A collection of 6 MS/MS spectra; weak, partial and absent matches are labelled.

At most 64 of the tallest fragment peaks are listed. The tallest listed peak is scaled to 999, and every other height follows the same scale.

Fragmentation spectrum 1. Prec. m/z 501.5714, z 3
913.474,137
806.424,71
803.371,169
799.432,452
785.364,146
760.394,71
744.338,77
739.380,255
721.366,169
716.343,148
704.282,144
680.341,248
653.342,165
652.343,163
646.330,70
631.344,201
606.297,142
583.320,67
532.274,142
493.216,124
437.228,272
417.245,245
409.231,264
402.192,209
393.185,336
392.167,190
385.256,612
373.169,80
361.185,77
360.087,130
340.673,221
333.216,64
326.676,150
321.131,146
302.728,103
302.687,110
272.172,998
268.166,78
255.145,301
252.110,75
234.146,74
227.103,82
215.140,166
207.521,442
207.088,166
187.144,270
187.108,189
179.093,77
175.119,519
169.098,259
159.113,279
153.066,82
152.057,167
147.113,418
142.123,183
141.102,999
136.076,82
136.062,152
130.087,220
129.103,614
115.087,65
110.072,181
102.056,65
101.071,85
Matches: {"ITAS[+79.9663]HNPAVDNGVK": 0.75, "IT[+79.9663]ASHNPAVDNGVK": 0.25}
Peak annotations under the best match: y1-H2O at 129.10; y8 at 799.43; y1 at 147.11; b9-H3PO4^2 at 437.23; a2 at 187.14; y4 at 417.25; y1-NH3 at 130.09; y6 at 631.34; b7-H2O^2 at 392.17; imm H at 110.07; b2 at 215.14; b6 at 704.28; y5 at 532.27; b6-H3PO4 at 606.30; y9 at 913.47; b3-H2O at 268.17; y13-H3PO4^2 at 646.33

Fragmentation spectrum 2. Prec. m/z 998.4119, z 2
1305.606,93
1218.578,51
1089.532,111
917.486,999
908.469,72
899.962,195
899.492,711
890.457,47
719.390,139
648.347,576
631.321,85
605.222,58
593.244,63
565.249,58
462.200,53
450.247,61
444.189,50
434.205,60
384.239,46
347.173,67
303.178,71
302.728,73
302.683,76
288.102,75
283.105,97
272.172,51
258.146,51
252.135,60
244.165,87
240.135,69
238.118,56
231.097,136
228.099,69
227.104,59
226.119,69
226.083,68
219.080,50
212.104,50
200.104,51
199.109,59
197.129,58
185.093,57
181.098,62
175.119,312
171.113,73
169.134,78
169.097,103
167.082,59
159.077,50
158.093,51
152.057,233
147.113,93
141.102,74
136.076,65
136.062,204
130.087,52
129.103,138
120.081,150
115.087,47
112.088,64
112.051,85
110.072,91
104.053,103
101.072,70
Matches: {"MSSAS[+79.9663]FSEGDPTAPTFQR": 0.60, "MSS[+79.9663]ASFSEGDPTAPTFQR": 0.30}
Peak annotations under the best match: y8 at 917.49; y5 at 648.35; y1 at 175.12; imm F at 120.08; y6 at 719.39; y10 at 1089.53; imm M at 104.05; internal-AP at 169.10; y12 at 1305.61; y5-NH3 at 631.32; b3-H2O at 288.10; internal-AP-CO at 141.10; internal-PT-CO at 171.11; y2 at 303.18; imm Q at 101.07; imm R-NH3 at 112.09; b6-H3PO4 at 593.24; internal-PT-H2O at 181.10; y3 at 450.25; internal-PT at 199.11; y11 at 1218.58; y1-NH3 at 158.09; internal-SA at 159.08; b2 at 219.08

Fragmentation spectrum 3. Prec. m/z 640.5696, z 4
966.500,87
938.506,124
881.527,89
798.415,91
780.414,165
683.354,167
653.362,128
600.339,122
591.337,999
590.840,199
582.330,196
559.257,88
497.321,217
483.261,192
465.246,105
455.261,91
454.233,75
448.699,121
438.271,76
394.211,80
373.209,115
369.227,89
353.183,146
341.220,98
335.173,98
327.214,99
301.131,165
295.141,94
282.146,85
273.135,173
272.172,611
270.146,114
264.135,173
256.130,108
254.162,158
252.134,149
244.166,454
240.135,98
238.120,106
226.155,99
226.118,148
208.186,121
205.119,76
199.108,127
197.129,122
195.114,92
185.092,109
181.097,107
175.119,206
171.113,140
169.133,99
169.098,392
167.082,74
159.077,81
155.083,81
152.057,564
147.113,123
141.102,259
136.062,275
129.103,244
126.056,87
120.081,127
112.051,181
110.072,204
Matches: {"PGASVAVAPTTAPATTTPAPTSAST[+79.9663]PR picked at isotope +1": 0.55, "PGASVAVAPTTAPATTTPAPTSAS[+79.9663]TPR picked at isotope +1": 0.15, "PGASVAVAPTTAPATTTPAPTS[+79.9663]ASTPR picked at isotope +1": 0.10, "PGASVAVAPTTAPATTTPAPT[+79.9663]SASTPR picked at isotope +1": 0.05, "something else": 0.15}
Peak annotations under the best match: y2 at 272.17; y1 at 175.12; b7 at 582.33; b6 at 483.26; y2-H2O at 254.16; internal-APT-H2O at 252.13; b3 at 226.12; b8 at 653.36; y8^2 at 448.70; internal-APT at 270.15; b6-H2O at 465.25; internal-VAVA at 341.22; internal-APA at 240.14; b4-H2O at 295.14; y8-H3PO4 at 798.42; a6 at 455.26; y10-H3PO4 at 966.50; b2 at 155.08; b5-H2O at 394.21; internal-PAPTS at 454.23

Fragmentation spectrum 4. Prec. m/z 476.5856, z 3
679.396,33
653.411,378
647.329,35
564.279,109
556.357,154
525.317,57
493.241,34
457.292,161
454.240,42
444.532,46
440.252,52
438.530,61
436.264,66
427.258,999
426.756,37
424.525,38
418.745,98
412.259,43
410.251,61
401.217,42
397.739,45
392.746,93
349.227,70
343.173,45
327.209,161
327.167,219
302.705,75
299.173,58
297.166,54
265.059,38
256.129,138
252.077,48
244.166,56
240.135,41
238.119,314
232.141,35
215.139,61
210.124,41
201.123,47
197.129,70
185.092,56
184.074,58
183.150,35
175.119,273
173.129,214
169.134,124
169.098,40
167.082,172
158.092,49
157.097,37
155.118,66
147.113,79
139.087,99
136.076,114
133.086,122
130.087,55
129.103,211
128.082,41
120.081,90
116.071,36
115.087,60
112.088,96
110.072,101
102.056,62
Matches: {"S[+79.9663]PAPSAALPVGRPK": 0.90, "SPAPS[+79.9663]AALPVGRPK": 0.05}
Explained intensity: 38%
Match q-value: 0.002
Residues the ladder does not order: S1-P2, A3-L8, G11-R12
Peak annotations under the best match: y6 at 653.41; b3-H3PO4 at 238.12; internal-APSA at 327.17; y1-H2O at 129.10; b2-H3PO4 at 167.08; y4 at 457.29; y6^2 at 327.21; y5 at 556.36; internal-APS at 256.13; b7-H3PO4 at 564.28; imm R-NH3 at 112.09; y1 at 147.11; internal-PVGR at 410.25; y2 at 244.17; y1-NH3 at 130.09; internal-PSAAL at 440.25; b2 at 265.06; b6-H3PO4 at 493.24

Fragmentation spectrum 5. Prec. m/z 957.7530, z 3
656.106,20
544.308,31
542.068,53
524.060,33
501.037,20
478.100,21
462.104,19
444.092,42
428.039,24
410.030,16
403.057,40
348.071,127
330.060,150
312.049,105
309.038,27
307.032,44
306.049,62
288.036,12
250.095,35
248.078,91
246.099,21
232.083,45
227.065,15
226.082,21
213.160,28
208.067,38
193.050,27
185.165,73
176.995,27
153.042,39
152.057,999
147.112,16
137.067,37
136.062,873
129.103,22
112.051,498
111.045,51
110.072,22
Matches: {"IVSTSADSRPTSTHSNGSDDGSS[+79.9663]PTAQK picked at isotope +1": 0.25, "IVSTSADSRPTSTHSNGSDDGS[+79.9663]SPTAQK picked at isotope +1": 0.05, "IVSTSADSRPTSTHSNGS[+79.9663]DDGSSPTAQK picked at isotope +1": 0.05, "something else": 0.65}
Peak annotations under the best match: a2 at 185.17; y5 at 544.31; b2 at 213.16; imm H at 110.07; y1-H2O at 129.10; y1 at 147.11

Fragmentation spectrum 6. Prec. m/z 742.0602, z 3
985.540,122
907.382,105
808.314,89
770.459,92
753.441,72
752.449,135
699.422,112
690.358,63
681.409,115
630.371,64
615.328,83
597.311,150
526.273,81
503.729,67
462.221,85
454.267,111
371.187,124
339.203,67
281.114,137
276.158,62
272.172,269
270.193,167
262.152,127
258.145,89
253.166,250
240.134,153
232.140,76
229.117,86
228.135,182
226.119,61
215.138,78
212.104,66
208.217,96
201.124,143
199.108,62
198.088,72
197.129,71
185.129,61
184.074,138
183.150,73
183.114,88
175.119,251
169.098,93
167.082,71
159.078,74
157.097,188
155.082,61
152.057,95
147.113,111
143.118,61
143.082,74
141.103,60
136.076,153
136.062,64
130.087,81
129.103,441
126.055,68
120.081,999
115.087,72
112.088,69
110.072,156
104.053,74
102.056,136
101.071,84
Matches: {"LRPPPS[+79.9663]PALSAAGSAAGGLLSPR picked at isotope +1": 0.55, "LRPPPSPALS[+79.9663]AAGSAAGGLLSPR picked at isotope +1": 0.30, "something else": 0.15}
Peak annotations under the best match: y2 at 272.17; y1 at 175.12; b2-NH3 at 253.17; y4-NH3^2 at 228.14; b2 at 270.19; y8-H2O at 752.45; y11 at 985.54; y7-H2O at 681.41; y7 at 699.42; y8 at 770.46; imm R-NH3 at 112.09; b6-H3PO4 at 630.37

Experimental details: The specimen is from Neurospora crassa. The protease here was trypsin. The experiment used Q Exactive as its mass spectrometer.